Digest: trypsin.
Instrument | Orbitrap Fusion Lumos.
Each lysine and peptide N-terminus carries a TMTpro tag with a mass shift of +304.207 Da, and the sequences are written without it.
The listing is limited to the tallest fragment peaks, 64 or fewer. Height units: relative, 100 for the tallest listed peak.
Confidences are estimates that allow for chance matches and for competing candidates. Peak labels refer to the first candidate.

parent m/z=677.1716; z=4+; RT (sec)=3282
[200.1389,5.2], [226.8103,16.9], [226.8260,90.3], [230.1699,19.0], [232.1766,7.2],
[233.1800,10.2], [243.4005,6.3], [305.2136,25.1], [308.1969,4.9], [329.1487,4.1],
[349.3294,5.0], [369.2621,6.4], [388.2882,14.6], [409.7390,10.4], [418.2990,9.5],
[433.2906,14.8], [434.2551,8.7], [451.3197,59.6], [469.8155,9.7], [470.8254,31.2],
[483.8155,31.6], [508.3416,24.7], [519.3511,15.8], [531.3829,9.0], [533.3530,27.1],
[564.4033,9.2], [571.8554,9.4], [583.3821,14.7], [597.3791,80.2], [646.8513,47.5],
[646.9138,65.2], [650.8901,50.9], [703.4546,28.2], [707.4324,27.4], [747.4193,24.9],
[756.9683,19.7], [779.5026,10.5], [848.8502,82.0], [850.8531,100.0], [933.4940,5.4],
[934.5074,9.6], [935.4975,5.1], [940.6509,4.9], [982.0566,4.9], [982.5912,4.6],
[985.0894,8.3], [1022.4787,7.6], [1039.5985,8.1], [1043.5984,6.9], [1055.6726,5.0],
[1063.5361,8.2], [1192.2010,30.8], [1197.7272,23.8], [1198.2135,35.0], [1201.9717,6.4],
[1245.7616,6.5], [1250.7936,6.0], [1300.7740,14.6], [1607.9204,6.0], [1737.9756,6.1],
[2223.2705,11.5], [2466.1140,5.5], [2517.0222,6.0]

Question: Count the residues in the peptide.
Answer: It has 15 residues.

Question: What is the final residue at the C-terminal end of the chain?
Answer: Lysine, symbol K.

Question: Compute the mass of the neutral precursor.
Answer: 2704.657 Da [(m/z − 1.00728) × 4].

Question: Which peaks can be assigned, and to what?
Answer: y1 +K at 451.3197, y2 +G at 508.3416, y3 +K at 940.6509, y3^2 at 470.8254, y4 +D at 1055.6726, y5^2 +S at 571.8554, y7 +TG at 1300.7740, y7^2 at 650.8901, y8^2 +I at 707.4324, y9^2 +V at 756.9683, y14^2 at 985.0894, b1^2 +K at 369.2621, b3^2 +GA at 433.2906, b4^2 +T at 483.8155, b5^2 +V at 533.3530, b6^2 +Q at 597.3791, b7^2 +V at 646.9138, b8^2 +I at 703.4546, cleaved tag at 305.2136

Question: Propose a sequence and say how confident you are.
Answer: KGATVQVITGSDKGK (confidence 0.99)

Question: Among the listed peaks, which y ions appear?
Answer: y1, y2, y3, y4, y5, y7, y8, y9 and y14.

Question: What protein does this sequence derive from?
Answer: Large ribosomal subunit protein uL24 (rplX, Q6MPB7), residues 7 to 21.

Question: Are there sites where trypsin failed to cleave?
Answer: 2, after K1 and K13.

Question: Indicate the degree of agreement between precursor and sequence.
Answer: Theory gives m/z 677.1721; the error is then -0.8 ppm.